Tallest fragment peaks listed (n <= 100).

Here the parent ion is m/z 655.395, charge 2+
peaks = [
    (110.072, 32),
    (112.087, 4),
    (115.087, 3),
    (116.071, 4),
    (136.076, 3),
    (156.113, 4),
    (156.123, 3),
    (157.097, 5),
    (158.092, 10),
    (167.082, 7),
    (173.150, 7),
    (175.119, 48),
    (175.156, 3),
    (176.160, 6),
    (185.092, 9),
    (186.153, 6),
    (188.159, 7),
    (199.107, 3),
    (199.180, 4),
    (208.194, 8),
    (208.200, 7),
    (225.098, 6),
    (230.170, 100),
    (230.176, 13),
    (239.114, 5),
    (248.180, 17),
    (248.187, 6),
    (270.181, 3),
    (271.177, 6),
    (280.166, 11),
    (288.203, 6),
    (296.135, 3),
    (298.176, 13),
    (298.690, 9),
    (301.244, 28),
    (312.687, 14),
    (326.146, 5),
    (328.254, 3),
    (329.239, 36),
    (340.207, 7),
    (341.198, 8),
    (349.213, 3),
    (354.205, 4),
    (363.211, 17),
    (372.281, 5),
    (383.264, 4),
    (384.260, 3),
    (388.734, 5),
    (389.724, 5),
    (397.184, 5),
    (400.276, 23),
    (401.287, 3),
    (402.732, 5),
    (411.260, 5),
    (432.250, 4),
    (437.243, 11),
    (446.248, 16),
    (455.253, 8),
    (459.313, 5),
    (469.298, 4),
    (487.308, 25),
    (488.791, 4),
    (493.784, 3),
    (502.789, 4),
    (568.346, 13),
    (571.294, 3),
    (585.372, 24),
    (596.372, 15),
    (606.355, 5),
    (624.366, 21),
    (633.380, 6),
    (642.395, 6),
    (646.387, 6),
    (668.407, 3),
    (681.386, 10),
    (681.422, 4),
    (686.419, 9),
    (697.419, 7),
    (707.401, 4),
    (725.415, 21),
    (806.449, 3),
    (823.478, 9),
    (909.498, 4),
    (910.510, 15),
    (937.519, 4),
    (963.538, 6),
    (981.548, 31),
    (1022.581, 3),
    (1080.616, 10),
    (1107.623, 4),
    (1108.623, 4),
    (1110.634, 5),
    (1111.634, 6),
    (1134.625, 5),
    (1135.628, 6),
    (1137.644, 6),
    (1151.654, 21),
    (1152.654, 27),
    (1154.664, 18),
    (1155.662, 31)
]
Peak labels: 175.119 [y1]; 288.203 [y2]; 401.287 [y3]; 585.372 [y5]; 686.419 [y6]; 823.478 [y7]; 910.510 [y8]; 981.548 [y9]; 329.239 [b1]; 400.276 [b2]; 487.308 [b3]; 624.366 [b4]; 725.415 [b5]; 363.211 [b5(2+)]; 909.498 [b7]; 455.253 [b7(2+)]; 1022.581 [b8]; 158.092 [y1-NH3]; 271.177 [y2-NH3]; 384.260 [y3-NH3]; 668.407 [y6-H2O]; 806.449 [y7-NH3]; 963.538 [y9-H2O]; 469.298 [b3-H2O]; 606.355 [b4-H2O]; 707.401 [b5-H2O]; 354.205 [b5-H2O(2+)]; 402.732 [b6-H2O(2+)]; 446.248 [b7-H2O(2+)]; 502.789 [b8-H2O(2+)]; 301.244 [a1]; 372.281 [a2]; 459.313 [a3]; 596.372 [a4]; 697.419 [a5]; 646.387 [precursor-H2O(2+)]; 157.097 [PS-CO internal]; 167.082 [PS-H2O internal]; 185.092 [PS internal]; 199.107 [TP internal]; 225.098 [SH internal]; 239.114 [HT internal]; 280.166 [PSL-H2O internal]; 296.135 [ASH internal]; 298.176 [PSL internal]; 326.146 [SHT internal]; 397.184 [ASHT internal]; 411.260 [PSLL internal]; 110.072 [immonium H]; 112.087 [immonium R-NH3]; 230.170 [whole tag]
Candidate peptides: {"(+229.16)-VASHTPSLLR": "99%"}
Modifications: a TMT 6/10/11-plex tag on the N-terminus; Share of listed intensity explained: 64%; Protein: BH3-interacting domain death agonist (BID, P55957); Species: Homo sapiens; Measured neutral mass: 1308.775 Da; Order not shown by the fragments: P6-S7

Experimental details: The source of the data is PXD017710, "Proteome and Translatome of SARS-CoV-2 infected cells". Organism: Homo sapiens. Sample details: run type: fraction series; material: cells; fraction: 8. The proteins had been digested by trypsin. Note that the data were acquired on Q Exactive HF with HCD fragmentation.